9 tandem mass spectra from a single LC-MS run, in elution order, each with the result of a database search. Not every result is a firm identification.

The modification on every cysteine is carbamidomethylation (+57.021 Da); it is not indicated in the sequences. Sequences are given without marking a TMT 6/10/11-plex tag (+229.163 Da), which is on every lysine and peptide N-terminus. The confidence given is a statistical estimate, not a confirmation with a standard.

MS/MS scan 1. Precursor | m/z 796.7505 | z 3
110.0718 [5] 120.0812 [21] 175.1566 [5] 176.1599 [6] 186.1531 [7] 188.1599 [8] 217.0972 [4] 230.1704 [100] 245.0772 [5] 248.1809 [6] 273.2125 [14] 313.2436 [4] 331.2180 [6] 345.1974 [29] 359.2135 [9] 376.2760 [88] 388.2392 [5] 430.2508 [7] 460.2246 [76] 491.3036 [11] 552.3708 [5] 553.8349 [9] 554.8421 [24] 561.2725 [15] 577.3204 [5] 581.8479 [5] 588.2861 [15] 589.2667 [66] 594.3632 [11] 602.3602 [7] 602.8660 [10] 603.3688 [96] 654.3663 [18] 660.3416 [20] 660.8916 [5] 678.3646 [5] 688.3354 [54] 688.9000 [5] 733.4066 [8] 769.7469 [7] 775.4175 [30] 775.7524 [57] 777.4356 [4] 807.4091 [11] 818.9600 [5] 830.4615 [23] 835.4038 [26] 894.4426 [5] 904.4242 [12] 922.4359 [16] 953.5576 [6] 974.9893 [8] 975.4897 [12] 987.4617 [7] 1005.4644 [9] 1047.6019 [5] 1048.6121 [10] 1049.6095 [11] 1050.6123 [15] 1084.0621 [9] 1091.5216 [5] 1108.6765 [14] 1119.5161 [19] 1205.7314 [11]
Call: DDQ(deam)VFSM(ox)NPPKYDK [99%]
Intensity explained: 77%
Backbone bonds with an ion: 11 of 13
Protein's organism: Mus musculus
Annotation:
110.0718 [5](unassigned) 120.0812 [21](Imm-F) 175.1566 [5](unassigned) 176.1599 [6](unassigned) 186.1531 [7](unassigned) 188.1599 [8](unassigned) 217.0972 [4](unassigned) 230.1704 [100](cleaved tag) 245.0772 [5](internal DQ(deam)) 248.1809 [6](unassigned) 273.2125 [14](unassigned) 313.2436 [4](unassigned) 331.2180 [6](unassigned) 345.1974 [29](b1) 359.2135 [9](unassigned) 376.2760 [88](y1) 388.2392 [5](unassigned) 430.2508 [7](unassigned) 460.2246 [76](b2) 491.3036 [11](y2) 552.3708 [5](internal PPK) 553.8349 [9](unassigned) 554.8421 [24](y5^2) 561.2725 [15](a3) 577.3204 [5](unassigned) 581.8479 [5](unassigned) 588.2861 [15](unassigned) 589.2667 [66](b3) 594.3632 [11](y6-H2O^2) 602.3602 [7](unassigned) 602.8660 [10](unassigned) 603.3688 [96](y6^2) 654.3663 [18](y3) 660.3416 [20](a4) 660.8916 [5](unassigned) 678.3646 [5](unassigned) 688.3354 [54](b4) 688.9000 [5](unassigned) 733.4066 [8](internal PKYD) 769.7469 [7](unassigned) 775.4175 [30](precursor-CH4SO^3) 775.7524 [57](precursor-CH4SO^3 iso1) 777.4356 [4](unassigned) 807.4091 [11](a5) 818.9600 [5](unassigned) 830.4615 [23](internal PPKYD) 835.4038 [26](b5) 894.4426 [5](a6) 904.4242 [12](b6-H2O) 922.4359 [16](b6) 953.5576 [6](unassigned) 974.9893 [8](unassigned) 975.4897 [12](unassigned) 987.4617 [7](unassigned) 1005.4644 [9](unassigned) 1047.6019 [5](unassigned) 1048.6121 [10](unassigned) 1049.6095 [11](unassigned) 1050.6123 [15](unassigned) 1084.0621 [9](unassigned) 1091.5216 [5](unassigned) 1108.6765 [14](y5) 1119.5161 [19](b8-CH4SO) 1205.7314 [11](y6)

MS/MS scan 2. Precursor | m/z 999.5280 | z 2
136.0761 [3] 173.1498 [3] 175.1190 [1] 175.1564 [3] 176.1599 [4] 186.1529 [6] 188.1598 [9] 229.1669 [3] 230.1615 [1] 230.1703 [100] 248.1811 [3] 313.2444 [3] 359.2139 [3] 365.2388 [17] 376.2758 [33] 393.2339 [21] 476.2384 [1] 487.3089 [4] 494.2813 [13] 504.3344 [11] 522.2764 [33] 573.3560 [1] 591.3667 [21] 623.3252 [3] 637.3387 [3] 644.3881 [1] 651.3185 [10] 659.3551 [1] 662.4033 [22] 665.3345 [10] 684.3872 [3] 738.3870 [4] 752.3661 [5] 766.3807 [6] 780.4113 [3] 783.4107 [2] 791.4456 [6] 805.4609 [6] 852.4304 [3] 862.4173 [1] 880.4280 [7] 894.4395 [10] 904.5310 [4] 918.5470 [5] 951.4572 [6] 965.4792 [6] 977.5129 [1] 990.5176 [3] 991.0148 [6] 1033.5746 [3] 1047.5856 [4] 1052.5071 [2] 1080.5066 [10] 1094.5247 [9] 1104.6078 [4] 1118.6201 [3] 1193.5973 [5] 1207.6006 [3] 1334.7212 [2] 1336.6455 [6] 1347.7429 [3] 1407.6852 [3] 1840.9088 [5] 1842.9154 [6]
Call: YEETQAELE(me)ASQK [45%] / YEETQAE(me)LEASQK [40%] / anything else [15%]
Protein's organism: Mus musculus
Annotation, assuming the first:
136.0761 [3](Imm-Y) 173.1498 [3](unassigned) 175.1190 [1](unassigned) 175.1564 [3](unassigned) 176.1599 [4](unassigned) 186.1529 [6](unassigned) 188.1598 [9](unassigned) 229.1669 [3](unassigned) 230.1615 [1](unassigned) 230.1703 [100](cleaved tag) 248.1811 [3](unassigned) 313.2444 [3](unassigned) 359.2139 [3](unassigned) 365.2388 [17](a1) 376.2758 [33](y1) 393.2339 [21](b1) 476.2384 [1](unassigned) 487.3089 [4](y2-NH3) 494.2813 [13](a2) 504.3344 [11](y2) 522.2764 [33](b2) 573.3560 [1](y3-H2O) 591.3667 [21](y3) 623.3252 [3](a3) 637.3387 [3](unassigned) 644.3881 [1](y4-H2O) 651.3185 [10](b3) 659.3551 [1](unassigned) 662.4033 [22](y4) 665.3345 [10](unassigned) 684.3872 [3](unassigned) 738.3870 [4](unassigned) 752.3661 [5](b4) 766.3807 [6](unassigned) 780.4113 [3](unassigned) 783.4107 [2](unassigned) 791.4456 [6](unassigned) 805.4609 [6](y5) 852.4304 [3](a5) 862.4173 [1](b5-H2O) 880.4280 [7](b5) 894.4395 [10](unassigned) 904.5310 [4](unassigned) 918.5470 [5](y6) 951.4572 [6](b6) 965.4792 [6](unassigned) 977.5129 [1](unassigned) 990.5176 [3](precursor-H2O^2) 991.0148 [6](precursor-NH3^2) 1033.5746 [3](unassigned) 1047.5856 [4](y7) 1052.5071 [2](a7) 1080.5066 [10](b7) 1094.5247 [9](unassigned) 1104.6078 [4](unassigned) 1118.6201 [3](y8) 1193.5973 [5](b8) 1207.6006 [3](unassigned) 1334.7212 [2](unassigned) 1336.6455 [6](b9) 1347.7429 [3](y10) 1407.6852 [3](b10) 1840.9088 [5](unassigned) 1842.9154 [6](unassigned)

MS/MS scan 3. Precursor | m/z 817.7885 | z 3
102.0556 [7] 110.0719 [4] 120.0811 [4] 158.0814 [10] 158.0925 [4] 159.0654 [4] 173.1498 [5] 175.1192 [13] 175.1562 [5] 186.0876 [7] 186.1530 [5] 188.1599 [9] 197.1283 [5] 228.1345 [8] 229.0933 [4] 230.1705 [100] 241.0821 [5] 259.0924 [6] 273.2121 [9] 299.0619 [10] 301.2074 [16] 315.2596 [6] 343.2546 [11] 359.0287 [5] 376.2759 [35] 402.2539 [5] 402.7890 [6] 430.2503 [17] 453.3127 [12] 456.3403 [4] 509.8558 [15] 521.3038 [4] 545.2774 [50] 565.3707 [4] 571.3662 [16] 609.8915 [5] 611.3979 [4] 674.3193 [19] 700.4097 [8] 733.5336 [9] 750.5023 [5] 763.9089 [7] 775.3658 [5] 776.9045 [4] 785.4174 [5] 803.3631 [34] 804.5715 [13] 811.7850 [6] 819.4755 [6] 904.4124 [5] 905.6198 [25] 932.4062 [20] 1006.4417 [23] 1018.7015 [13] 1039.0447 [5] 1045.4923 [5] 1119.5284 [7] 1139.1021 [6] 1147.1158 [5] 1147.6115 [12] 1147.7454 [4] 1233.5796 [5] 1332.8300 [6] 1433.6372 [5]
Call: LEDE(me)EEMNAELTAKK [20%] / LEDEE(me)EMNAELTAKK [20%] / LEDEEE(me)MNAELTAKK [20%] / LE(me)DEEEMNAELTAKK [20%] / anything else [20%]
Annotation, assuming the first:
102.0556 [7](Imm-E) 110.0719 [4](unassigned) 120.0811 [4](unassigned) 158.0814 [10](unassigned) 158.0925 [4](unassigned) 159.0654 [4](unassigned) 173.1498 [5](unassigned) 175.1192 [13](unassigned) 175.1562 [5](unassigned) 186.0876 [7](unassigned) 186.1530 [5](unassigned) 188.1599 [9](unassigned) 197.1283 [5](unassigned) 228.1345 [8](unassigned) 229.0933 [4](unassigned) 230.1705 [100](cleaved tag) 241.0821 [5](unassigned) 259.0924 [6](unassigned) 273.2121 [9](unassigned) 299.0619 [10](unassigned) 301.2074 [16](unassigned) 315.2596 [6](a1) 343.2546 [11](b1) 359.0287 [5](unassigned) 376.2759 [35](y1) 402.2539 [5](unassigned) 402.7890 [6](y3^2) 430.2503 [17](unassigned) 453.3127 [12](y4^2) 456.3403 [4](unassigned) 509.8558 [15](y5^2) 521.3038 [4](unassigned) 545.2774 [50](unassigned) 565.3707 [4](y6-H2O^2) 571.3662 [16](unassigned) 609.8915 [5](y7^2) 611.3979 [4](unassigned) 674.3193 [19](unassigned) 700.4097 [8](unassigned) 733.5336 [9](y2) 750.5023 [5](unassigned) 763.9089 [7](unassigned) 775.3658 [5](unassigned) 776.9045 [4](unassigned) 785.4174 [5](unassigned) 803.3631 [34](unassigned) 804.5715 [13](y3) 811.7850 [6](precursor-H2O^3) 819.4755 [6](unassigned) 904.4124 [5](unassigned) 905.6198 [25](y4) 932.4062 [20](unassigned) 1006.4417 [23](unassigned) 1018.7015 [13](y5) 1039.0447 [5](unassigned) 1045.4923 [5](unassigned) 1119.5284 [7](unassigned) 1139.1021 [6](unassigned) 1147.1158 [5](unassigned) 1147.6115 [12](unassigned) 1147.7454 [4](y6) 1233.5796 [5](unassigned) 1332.8300 [6](y8) 1433.6372 [5](b10)

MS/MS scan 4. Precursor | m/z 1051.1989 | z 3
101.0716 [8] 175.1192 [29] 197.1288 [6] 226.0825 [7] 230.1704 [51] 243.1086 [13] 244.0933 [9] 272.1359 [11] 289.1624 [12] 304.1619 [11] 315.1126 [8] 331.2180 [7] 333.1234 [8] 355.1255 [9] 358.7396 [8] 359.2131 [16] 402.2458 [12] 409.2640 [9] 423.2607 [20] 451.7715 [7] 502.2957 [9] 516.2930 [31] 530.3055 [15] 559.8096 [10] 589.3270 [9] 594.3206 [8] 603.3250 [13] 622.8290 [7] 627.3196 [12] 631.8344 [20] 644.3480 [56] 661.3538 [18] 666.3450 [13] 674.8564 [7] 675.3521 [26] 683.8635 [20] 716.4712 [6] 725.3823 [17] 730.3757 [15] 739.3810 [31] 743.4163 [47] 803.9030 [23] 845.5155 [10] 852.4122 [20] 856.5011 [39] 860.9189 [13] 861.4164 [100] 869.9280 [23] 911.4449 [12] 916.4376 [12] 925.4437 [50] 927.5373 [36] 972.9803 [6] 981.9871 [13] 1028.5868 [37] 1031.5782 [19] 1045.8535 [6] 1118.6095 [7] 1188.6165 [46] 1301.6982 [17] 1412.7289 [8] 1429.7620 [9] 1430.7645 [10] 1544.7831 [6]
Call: EKEGESSGSQEDQLCTALVNQLNR with an M+1 precursor [99%]
Intensity explained: 85%
Backbone bonds with an ion: 23 of 23
Protein's organism: Mus musculus
Annotation:
101.0716 [8](Imm-Q) 175.1192 [29](y1) 197.1288 [6](unassigned) 226.0825 [7](unassigned) 230.1704 [51](cleaved tag) 243.1086 [13](internal NQ) 244.0933 [9](internal DQ) 272.1359 [11](y2-NH3) 289.1624 [12](y2) 304.1619 [11](unassigned) 315.1126 [8](internal CTA-H2O) 331.2180 [7](a1) 333.1234 [8](internal CTA) 355.1255 [9](unassigned) 358.7396 [8](b2^2) 359.2131 [16](b1) 402.2458 [12](y3) 409.2640 [9](unassigned) 423.2607 [20](b3^2) 451.7715 [7](b4^2) 502.2957 [9](unassigned) 516.2930 [31](b5^2) 530.3055 [15](y4) 559.8096 [10](b6^2) 589.3270 [9](unassigned) 594.3206 [8](b7-H2O^2) 603.3250 [13](b7^2) 622.8290 [7](b8-H2O^2) 627.3196 [12](y5-NH3) 631.8344 [20](b8^2) 644.3480 [56](y5) 661.3538 [18](unassigned) 666.3450 [13](b9-H2O^2) 674.8564 [7](unassigned) 675.3521 [26](b9^2) 683.8635 [20](unassigned) 716.4712 [6](b2) 725.3823 [17](unassigned) 730.3757 [15](b10-H2O^2) 739.3810 [31](b10^2) 743.4163 [47](y6) 803.9030 [23](b11^2) 845.5155 [10](b3) 852.4122 [20](b12-H2O^2) 856.5011 [39](y7) 860.9189 [13](unassigned) 861.4164 [100](b12^2) 869.9280 [23](unassigned) 911.4449 [12](unassigned) 916.4376 [12](b13-H2O^2) 925.4437 [50](b13^2) 927.5373 [36](y8) 972.9803 [6](b14-H2O^2) 981.9871 [13](b14^2) 1028.5868 [37](y9) 1031.5782 [19](b5) 1045.8535 [6](unassigned) 1118.6095 [7](b6) 1188.6165 [46](y10) 1301.6982 [17](y11) 1412.7289 [8](y12-NH3) 1429.7620 [9](y12) 1430.7645 [10](y12 iso1) 1544.7831 [6](y13)

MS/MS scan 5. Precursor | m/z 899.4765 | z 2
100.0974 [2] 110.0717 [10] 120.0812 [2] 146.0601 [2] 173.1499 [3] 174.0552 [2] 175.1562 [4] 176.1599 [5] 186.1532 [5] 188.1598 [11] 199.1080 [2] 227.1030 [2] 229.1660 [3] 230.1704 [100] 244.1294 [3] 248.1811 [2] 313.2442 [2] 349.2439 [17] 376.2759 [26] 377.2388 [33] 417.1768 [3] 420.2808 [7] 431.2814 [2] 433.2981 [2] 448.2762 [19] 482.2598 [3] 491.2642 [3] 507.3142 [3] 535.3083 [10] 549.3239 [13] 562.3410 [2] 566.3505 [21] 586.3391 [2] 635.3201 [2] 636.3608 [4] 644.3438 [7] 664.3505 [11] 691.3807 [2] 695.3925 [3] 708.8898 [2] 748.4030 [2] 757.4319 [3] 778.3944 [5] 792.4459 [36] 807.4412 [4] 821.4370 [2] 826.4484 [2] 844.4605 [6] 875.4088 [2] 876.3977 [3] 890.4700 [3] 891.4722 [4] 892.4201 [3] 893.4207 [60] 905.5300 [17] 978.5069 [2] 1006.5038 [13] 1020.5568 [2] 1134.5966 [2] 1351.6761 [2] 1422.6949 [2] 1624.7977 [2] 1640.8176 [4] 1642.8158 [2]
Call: FASENDLPEW(kyn)K [90%]
Intensity explained: 78%
Backbone bonds with an ion: 10 of 10
Annotation:
100.0974 [2](unassigned) 110.0717 [10](unassigned) 120.0812 [2](Imm-F) 146.0601 [2](unassigned) 173.1499 [3](unassigned) 174.0552 [2](unassigned) 175.1562 [4](unassigned) 176.1599 [5](unassigned) 186.1532 [5](unassigned) 188.1598 [11](unassigned) 199.1080 [2](internal PE-CO) 227.1030 [2](internal PE) 229.1660 [3](unassigned) 230.1704 [100](cleaved tag) 244.1294 [3](unassigned) 248.1811 [2](unassigned) 313.2442 [2](unassigned) 349.2439 [17](a1) 376.2759 [26](y1) 377.2388 [33](b1) 417.1768 [3](internal PEW(kyn)) 420.2808 [7](a2) 431.2814 [2](unassigned) 433.2981 [2](unassigned) 448.2762 [19](b2) 482.2598 [3](unassigned) 491.2642 [3](unassigned) 507.3142 [3](a3) 535.3083 [10](b3) 549.3239 [13](y2-NH3) 562.3410 [2](unassigned) 566.3505 [21](y2) 586.3391 [2](unassigned) 635.3201 [2](unassigned) 636.3608 [4](unassigned) 644.3438 [7](unassigned) 664.3505 [11](b4) 691.3807 [2](unassigned) 695.3925 [3](y3) 708.8898 [2](unassigned) 748.4030 [2](unassigned) 757.4319 [3](unassigned) 778.3944 [5](b5) 792.4459 [36](y4) 807.4412 [4](unassigned) 821.4370 [2](unassigned) 826.4484 [2](unassigned) 844.4605 [6](unassigned) 875.4088 [2](b6-H2O) 876.3977 [3](b6-NH3) 890.4700 [3](precursor-H2O^2) 891.4722 [4](unassigned) 892.4201 [3](unassigned) 893.4207 [60](b6) 905.5300 [17](y5) 978.5069 [2](a7) 1006.5038 [13](b7) 1020.5568 [2](y6) 1134.5966 [2](y7) 1351.6761 [2](unassigned) 1422.6949 [2](unassigned) 1624.7977 [2](unassigned) 1640.8176 [4](unassigned) 1642.8158 [2](unassigned)

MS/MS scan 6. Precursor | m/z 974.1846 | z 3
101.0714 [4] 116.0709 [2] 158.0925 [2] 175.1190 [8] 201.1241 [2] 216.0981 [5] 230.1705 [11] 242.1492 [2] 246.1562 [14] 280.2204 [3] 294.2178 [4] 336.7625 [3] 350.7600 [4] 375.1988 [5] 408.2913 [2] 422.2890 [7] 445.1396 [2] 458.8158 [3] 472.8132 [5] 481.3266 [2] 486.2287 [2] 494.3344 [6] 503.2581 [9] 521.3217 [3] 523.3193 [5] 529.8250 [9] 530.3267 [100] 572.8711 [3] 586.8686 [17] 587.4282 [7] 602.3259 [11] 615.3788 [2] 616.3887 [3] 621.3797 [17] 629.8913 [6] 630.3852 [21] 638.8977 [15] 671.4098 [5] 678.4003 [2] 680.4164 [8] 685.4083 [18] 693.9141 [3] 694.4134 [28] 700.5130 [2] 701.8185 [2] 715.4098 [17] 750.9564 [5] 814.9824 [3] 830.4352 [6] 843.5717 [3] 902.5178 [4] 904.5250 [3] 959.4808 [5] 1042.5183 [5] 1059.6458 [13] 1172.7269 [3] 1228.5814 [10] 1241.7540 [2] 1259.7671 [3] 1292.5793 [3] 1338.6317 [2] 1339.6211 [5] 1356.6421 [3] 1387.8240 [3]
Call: KLE(me)TDISQIQGEM(ox)EDIVQEAR [90%]
Intensity explained: 80%
Backbone bonds with an ion: 18 of 20
Annotation:
101.0714 [4](Imm-Q) 116.0709 [2](unassigned) 158.0925 [2](y1-NH3) 175.1190 [8](y1) 201.1241 [2](internal IS) 216.0981 [5](internal SQ) 230.1705 [11](cleaved tag) 242.1492 [2](internal QI) 246.1562 [14](y2) 280.2204 [3](unassigned) 294.2178 [4](b1^2) 336.7625 [3](unassigned) 350.7600 [4](b2^2) 375.1988 [5](y3) 408.2913 [2](unassigned) 422.2890 [7](b3^2) 445.1396 [2](unassigned) 458.8158 [3](unassigned) 472.8132 [5](b4^2) 481.3266 [2](unassigned) 486.2287 [2](y4-NH3) 494.3344 [6](unassigned) 503.2581 [9](y4) 521.3217 [3](b5-H2O^2) 523.3193 [5](unassigned) 529.8250 [9](unassigned) 530.3267 [100](b5^2) 572.8711 [3](unassigned) 586.8686 [17](b6^2) 587.4282 [7](b1) 602.3259 [11](y5) 615.3788 [2](unassigned) 616.3887 [3](unassigned) 621.3797 [17](b7-H2O^2) 629.8913 [6](unassigned) 630.3852 [21](b7^2) 638.8977 [15](unassigned) 671.4098 [5](unassigned) 678.4003 [2](unassigned) 680.4164 [8](unassigned) 685.4083 [18](b8-H2O^2) 693.9141 [3](unassigned) 694.4134 [28](b8^2) 700.5130 [2](b2) 701.8185 [2](y12-H2O^2) 715.4098 [17](y6) 750.9564 [5](b9^2) 814.9824 [3](b10^2) 830.4352 [6](y7) 843.5717 [3](b3) 902.5178 [4](unassigned) 904.5250 [3](unassigned) 959.4808 [5](y8) 1042.5183 [5](y9-CH4SO) 1059.6458 [13](b5) 1172.7269 [3](b6) 1228.5814 [10](y11-CH4SO) 1241.7540 [2](b7-H2O) 1259.7671 [3](b7) 1292.5793 [3](y11) 1338.6317 [2](unassigned) 1339.6211 [5](unassigned) 1356.6421 [3](y12-CH4SO) 1387.8240 [3](b8)

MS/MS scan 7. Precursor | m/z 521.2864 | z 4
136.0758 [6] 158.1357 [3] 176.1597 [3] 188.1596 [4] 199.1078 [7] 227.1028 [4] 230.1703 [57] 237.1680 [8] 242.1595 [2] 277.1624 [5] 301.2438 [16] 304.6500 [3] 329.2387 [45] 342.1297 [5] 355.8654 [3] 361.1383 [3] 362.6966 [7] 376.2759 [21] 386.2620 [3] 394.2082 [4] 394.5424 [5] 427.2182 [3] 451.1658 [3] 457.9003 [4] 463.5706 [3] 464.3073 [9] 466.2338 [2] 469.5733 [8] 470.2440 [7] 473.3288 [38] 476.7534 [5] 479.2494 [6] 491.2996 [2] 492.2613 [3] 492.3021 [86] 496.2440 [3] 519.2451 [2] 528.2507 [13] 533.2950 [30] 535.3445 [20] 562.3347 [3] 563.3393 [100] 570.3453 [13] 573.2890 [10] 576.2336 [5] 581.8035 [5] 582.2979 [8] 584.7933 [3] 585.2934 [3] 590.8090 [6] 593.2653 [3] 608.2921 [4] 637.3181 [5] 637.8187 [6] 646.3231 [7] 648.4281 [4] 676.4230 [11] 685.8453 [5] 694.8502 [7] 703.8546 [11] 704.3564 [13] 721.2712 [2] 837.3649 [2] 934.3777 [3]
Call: VYALPEDLVEVNPK with a calcium ion in place of two protons (+37.947 Da); the site is not settled [90%]
Protein's organism: Mus musculus
Annotation:
136.0758 [6](Imm-Y) 158.1357 [3](unassigned) 176.1597 [3](unassigned) 188.1596 [4](unassigned) 199.1078 [7](internal PE-CO) 227.1028 [4](internal PE) 230.1703 [57](cleaved tag) 237.1680 [8](y2^2) 242.1595 [2](unassigned) 277.1624 [5](unassigned) 301.2438 [16](a1) 304.6500 [3](unassigned) 329.2387 [45](b1) 342.1297 [5](internal PED) 355.8654 [3](unassigned) 361.1383 [3](unassigned) 362.6966 [7](unassigned) 376.2759 [21](y1) 386.2620 [3](unassigned) 394.2082 [4](unassigned) 394.5424 [5](unassigned) 427.2182 [3](y5^2) 451.1658 [3](unassigned) 457.9003 [4](unassigned) 463.5706 [3](unassigned) 464.3073 [9](a2) 466.2338 [2](unassigned) 469.5733 [8](unassigned) 470.2440 [7](unassigned) 473.3288 [38](y2) 476.7534 [5](y6^2) 479.2494 [6](unassigned) 491.2996 [2](unassigned) 492.2613 [3](unassigned) 492.3021 [86](b2) 496.2440 [3](unassigned) 519.2451 [2](unassigned) 528.2507 [13](unassigned) 533.2950 [30](y7^2) 535.3445 [20](a3) 562.3347 [3](unassigned) 563.3393 [100](b3) 570.3453 [13](y3-NH3) 573.2890 [10](unassigned) 576.2336 [5](unassigned) 581.8035 [5](y8-H2O^2) 582.2979 [8](y8-NH3^2) 584.7933 [3](unassigned) 585.2934 [3](unassigned) 590.8090 [6](y8^2) 593.2653 [3](unassigned) 608.2921 [4](unassigned) 637.3181 [5](unassigned) 637.8187 [6](unassigned) 646.3231 [7](y9-H2O^2) 648.4281 [4](a4) 676.4230 [11](b4) 685.8453 [5](unassigned) 694.8502 [7](y10-H2O^2) 703.8546 [11](y10^2) 704.3564 [13](y10^2 iso1) 721.2712 [2](internal PEDLVE(ca)) 837.3649 [2](unassigned) 934.3777 [3](unassigned)

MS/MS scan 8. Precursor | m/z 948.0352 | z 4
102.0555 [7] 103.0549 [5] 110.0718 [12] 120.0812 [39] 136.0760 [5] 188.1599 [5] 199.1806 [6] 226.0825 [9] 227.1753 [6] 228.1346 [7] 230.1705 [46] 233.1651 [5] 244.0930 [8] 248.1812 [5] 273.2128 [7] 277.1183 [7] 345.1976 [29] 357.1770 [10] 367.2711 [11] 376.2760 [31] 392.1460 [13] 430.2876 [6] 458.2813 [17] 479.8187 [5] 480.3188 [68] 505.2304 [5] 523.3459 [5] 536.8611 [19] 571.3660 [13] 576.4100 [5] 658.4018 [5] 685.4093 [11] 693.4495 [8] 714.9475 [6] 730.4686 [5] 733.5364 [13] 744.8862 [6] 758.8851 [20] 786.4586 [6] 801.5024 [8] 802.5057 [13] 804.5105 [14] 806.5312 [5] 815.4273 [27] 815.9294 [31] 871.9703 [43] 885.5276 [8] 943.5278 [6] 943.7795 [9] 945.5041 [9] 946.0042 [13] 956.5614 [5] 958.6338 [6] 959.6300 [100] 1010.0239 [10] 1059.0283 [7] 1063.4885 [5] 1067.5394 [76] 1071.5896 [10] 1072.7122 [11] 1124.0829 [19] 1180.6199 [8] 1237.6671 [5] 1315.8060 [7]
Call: DILNTVADRCEILFEDLLLNEIPEKK with an M+1 precursor [99%]
Intensity explained: 86%
Backbone bonds with an ion: 21 of 25
Protein's organism: Mus musculus
Annotation:
102.0555 [7](Imm-E) 103.0549 [5](unassigned) 110.0718 [12](unassigned) 120.0812 [39](Imm-F) 136.0760 [5](unassigned) 188.1599 [5](unassigned) 199.1806 [6](internal IL-CO) 226.0825 [9](internal NE-H2O) 227.1753 [6](internal IL) 228.1346 [7](internal LN) 230.1705 [46](cleaved tag) 233.1651 [5](unassigned) 244.0930 [8](internal NE) 248.1812 [5](unassigned) 273.2128 [7](unassigned) 277.1183 [7](internal FE) 345.1976 [29](b1) 357.1770 [10](internal LNE) 367.2711 [11](y2^2) 376.2760 [31](y1) 392.1460 [13](internal FED) 430.2876 [6](a2) 458.2813 [17](b2) 479.8187 [5](unassigned) 480.3188 [68](y4^2) 505.2304 [5](internal LFED) 523.3459 [5](unassigned) 536.8611 [19](y5^2) 571.3660 [13](b3) 576.4100 [5](unassigned) 658.4018 [5](y7^2) 685.4093 [11](b4) 693.4495 [8](unassigned) 714.9475 [6](y8^2) 730.4686 [5](unassigned) 733.5364 [13](y2) 744.8862 [6](unassigned) 758.8851 [20](b11^2) 786.4586 [6](b5) 801.5024 [8](unassigned) 802.5057 [13](unassigned) 804.5105 [14](unassigned) 806.5312 [5](unassigned) 815.4273 [27](b12^2) 815.9294 [31](b12^2 iso1) 871.9703 [43](b13^2) 885.5276 [8](b6) 943.5278 [6](precursor-NH3^4) 943.7795 [9](precursor-NH3^4 iso1) 945.5041 [9](b14^2) 946.0042 [13](b14^2 iso1) 956.5614 [5](b7) 958.6338 [6](unassigned) 959.6300 [100](y4) 1010.0239 [10](b15^2) 1059.0283 [7](b16-NH3^2) 1063.4885 [5](unassigned) 1067.5394 [76](b16^2) 1071.5896 [10](b8) 1072.7122 [11](y5) 1124.0829 [19](b17^2) 1180.6199 [8](b18^2) 1237.6671 [5](unassigned) 1315.8060 [7](y7)

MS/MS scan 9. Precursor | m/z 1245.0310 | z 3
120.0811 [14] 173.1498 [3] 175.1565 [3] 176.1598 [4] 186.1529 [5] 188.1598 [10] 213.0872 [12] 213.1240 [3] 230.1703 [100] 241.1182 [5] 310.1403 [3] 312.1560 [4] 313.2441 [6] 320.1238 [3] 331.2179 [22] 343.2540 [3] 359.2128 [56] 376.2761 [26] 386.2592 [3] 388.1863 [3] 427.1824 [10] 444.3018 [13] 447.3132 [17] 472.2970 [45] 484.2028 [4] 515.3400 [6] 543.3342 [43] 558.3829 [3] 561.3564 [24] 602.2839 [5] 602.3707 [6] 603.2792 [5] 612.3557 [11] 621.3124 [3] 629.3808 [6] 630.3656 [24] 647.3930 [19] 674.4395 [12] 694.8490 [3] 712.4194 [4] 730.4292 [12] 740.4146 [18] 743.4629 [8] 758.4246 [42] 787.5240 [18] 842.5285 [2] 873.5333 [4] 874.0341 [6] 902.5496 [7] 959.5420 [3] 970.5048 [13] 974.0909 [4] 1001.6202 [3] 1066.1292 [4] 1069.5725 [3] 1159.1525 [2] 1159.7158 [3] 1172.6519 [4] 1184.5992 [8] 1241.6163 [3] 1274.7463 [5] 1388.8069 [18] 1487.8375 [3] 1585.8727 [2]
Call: ELASQPDVDGFLVGGASLKP(ox)EFVDIINAK [65%] / anything else [35%]
Annotation:
120.0811 [14](Imm-F) 173.1498 [3](unassigned) 175.1565 [3](unassigned) 176.1598 [4](unassigned) 186.1529 [5](unassigned) 188.1598 [10](unassigned) 213.0872 [12](internal PD) 213.1240 [3](unassigned) 230.1703 [100](cleaved tag) 241.1182 [5](unassigned) 310.1403 [3](unassigned) 312.1560 [4](internal PDV) 313.2441 [6](unassigned) 320.1238 [3](internal DGF) 331.2179 [22](a1) 343.2540 [3](unassigned) 359.2128 [56](b1) 376.2761 [26](y1) 386.2592 [3](unassigned) 388.1863 [3](unassigned) 427.1824 [10](internal PDVD) 444.3018 [13](a2) 447.3132 [17](y2) 472.2970 [45](b2) 484.2028 [4](internal PDVDG) 515.3400 [6](a3) 543.3342 [43](b3) 558.3829 [3](internal SLK) 561.3564 [24](y3) 602.2839 [5](unassigned) 602.3707 [6](a4) 603.2792 [5](unassigned) 612.3557 [11](b4-H2O) 621.3124 [3](unassigned) 629.3808 [6](unassigned) 630.3656 [24](b4) 647.3930 [19](unassigned) 674.4395 [12](y4) 694.8490 [3](unassigned) 712.4194 [4](unassigned) 730.4292 [12](a5) 740.4146 [18](b5-H2O) 743.4629 [8](unassigned) 758.4246 [42](b5) 787.5240 [18](y5) 842.5285 [2](unassigned) 873.5333 [4](unassigned) 874.0341 [6](unassigned) 902.5496 [7](y6) 959.5420 [3](unassigned) 970.5048 [13](b7) 974.0909 [4](unassigned) 1001.6202 [3](y7) 1066.1292 [4](unassigned) 1069.5725 [3](b8) 1159.1525 [2](unassigned) 1159.7158 [3](unassigned) 1172.6519 [4](unassigned) 1184.5992 [8](b9) 1241.6163 [3](b10) 1274.7463 [5](unassigned) 1388.8069 [18](unassigned) 1487.8375 [3](unassigned) 1585.8727 [2](unassigned)

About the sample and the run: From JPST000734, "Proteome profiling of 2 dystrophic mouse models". Sample from Mus musculus. Sample details: strain: C57BL/6 background; material: tibialis anterior muscle; health: mixed: healthy and Duchenne muscular dystrophy models; time: 16 weeks of age; multiplexed genotypes: wild type, mdx, mdx52 (3 mice each); fraction: IEF fraction 30. Peptides were generated by digestion with trypsin. MS2 spectra: HCD, acquired on Q Exactive.